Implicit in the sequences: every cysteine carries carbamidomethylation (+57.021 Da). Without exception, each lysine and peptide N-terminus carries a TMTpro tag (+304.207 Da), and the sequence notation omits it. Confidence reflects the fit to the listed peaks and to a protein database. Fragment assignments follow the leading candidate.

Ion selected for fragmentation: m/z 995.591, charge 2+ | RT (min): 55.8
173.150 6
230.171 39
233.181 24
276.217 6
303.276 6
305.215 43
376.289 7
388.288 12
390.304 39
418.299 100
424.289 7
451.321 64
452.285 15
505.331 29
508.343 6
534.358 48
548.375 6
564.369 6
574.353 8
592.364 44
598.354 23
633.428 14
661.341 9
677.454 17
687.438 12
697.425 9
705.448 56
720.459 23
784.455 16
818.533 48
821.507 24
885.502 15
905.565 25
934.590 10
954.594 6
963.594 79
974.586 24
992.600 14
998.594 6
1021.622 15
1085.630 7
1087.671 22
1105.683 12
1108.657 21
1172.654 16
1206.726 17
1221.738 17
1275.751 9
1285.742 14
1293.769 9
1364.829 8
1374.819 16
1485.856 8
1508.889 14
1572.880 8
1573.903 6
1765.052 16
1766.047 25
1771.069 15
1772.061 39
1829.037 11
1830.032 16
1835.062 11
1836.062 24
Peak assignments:
  451.321 y1 +K
  598.354 y2 +M[+15.9949]
  697.425 y3 +V
  784.455 y4 +S
  885.502 y5 +T
  998.594 y6 +L
  1085.630 y7 +S
  1172.654 y8 +S
  1285.742 y9 +L
  1485.856 y11 +SI
  1572.880 y12 +S
  418.299 b1 +I
  505.331 b2 +S
  592.364 b3 +S
  705.448 b4 +I
  818.533 b5 +L
  905.565 b6 +S
  992.600 b7 +S
  1105.683 b8 +L
  1206.726 b9 +T
  1293.769 b10 +S
  534.358 y2-CH4SO
  633.428 y3-CH4SO
  720.459 y4-CH4SO
  821.507 y5-CH4SO
  934.590 y6-CH4SO
  1021.622 y7-CH4SO
  1108.657 y8-CH4SO
  1221.738 y9-CH4SO
  1508.889 y12-CH4SO
  574.353 b3-H2O
  687.438 b4-H2O
  974.586 b7-H2O
  1087.671 b8-H2O
  1275.751 b10-H2O
  1374.819 b11-H2O
  390.304 a1
  564.369 a3
  677.454 a4
  963.594 prec-CH4SO(2+)
  305.215 cleaved tag
Top candidate: ISSILSSLTSVM[+15.9949]K
Confidence: 0.99
Mods: oxidation on M12 | Calculated monoisotopic mass: 1989.1677 Da | Cleavages seen: 12 of 12 | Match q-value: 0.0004 | Order taken from the database: none

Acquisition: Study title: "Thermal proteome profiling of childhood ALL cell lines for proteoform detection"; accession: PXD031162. Derived from Homo sapiens. Recorded for this sample: material: cells; health: childhood B cell precursor acute lymphoblastic leukemia; extract: soluble protein after heat treatment; fraction: 56. Peptides were produced with trypsin as the protease. Which instrument and fragmentation? Q Exactive HF and HCD.